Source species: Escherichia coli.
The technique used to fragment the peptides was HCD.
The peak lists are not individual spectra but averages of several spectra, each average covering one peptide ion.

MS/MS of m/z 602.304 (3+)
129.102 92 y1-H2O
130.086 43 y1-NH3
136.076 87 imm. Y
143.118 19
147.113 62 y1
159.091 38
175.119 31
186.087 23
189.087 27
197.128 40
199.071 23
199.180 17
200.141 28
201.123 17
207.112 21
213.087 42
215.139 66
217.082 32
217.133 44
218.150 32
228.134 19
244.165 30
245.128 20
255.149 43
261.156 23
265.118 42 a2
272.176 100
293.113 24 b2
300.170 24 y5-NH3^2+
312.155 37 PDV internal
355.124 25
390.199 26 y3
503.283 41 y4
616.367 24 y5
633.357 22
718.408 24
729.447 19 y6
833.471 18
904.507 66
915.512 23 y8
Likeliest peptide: YEPDVSAQGELILNEK (high)
Modified residues: none
Theoretical neutral mass: 1803.8891 Da